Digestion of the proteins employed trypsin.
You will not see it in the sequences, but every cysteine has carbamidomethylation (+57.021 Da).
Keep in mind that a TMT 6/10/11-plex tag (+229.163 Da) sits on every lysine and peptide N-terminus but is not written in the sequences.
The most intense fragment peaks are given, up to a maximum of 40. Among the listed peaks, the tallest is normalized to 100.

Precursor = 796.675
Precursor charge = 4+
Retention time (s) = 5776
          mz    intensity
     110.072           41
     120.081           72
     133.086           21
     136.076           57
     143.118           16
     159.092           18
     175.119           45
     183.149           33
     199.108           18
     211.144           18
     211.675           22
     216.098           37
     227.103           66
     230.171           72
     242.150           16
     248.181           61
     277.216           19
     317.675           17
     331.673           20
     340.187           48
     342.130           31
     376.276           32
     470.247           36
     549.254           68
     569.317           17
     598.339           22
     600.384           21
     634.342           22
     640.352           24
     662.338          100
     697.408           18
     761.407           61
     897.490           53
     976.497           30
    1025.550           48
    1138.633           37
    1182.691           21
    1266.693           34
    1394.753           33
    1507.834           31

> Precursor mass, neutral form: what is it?
3182.671 Da, the result of (m/z minus 1.00728) times 4.

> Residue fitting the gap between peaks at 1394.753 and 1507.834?
The match is leucine or isoleucine (L/I): gap 113.081, residue mass 113.084.

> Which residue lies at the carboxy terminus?
It is arginine (R).

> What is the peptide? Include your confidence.
DM[Oxidation]GLVSQVFDPEILQQLQGSLAVGHTR
Match probability: 0.99

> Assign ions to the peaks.
imm(H)	110.072
imm(F)	120.081
y1	175.119
PE-CO internal	199.108
SQ internal	216.098
PE internal	227.103
intact tag	230.171
LQ internal	242.150
PEI internal	340.187
DPE internal	342.130
y4	470.247
b3	549.254
y5	569.317
b4-CH4SO	598.339
a4	634.342
y6	640.352
b4	662.338
b5-CH4SO	697.408
b5	761.407
y9	897.490
b7	976.497
y10	1025.550
y11	1138.633
y12	1266.693
y13	1394.753
y14	1507.834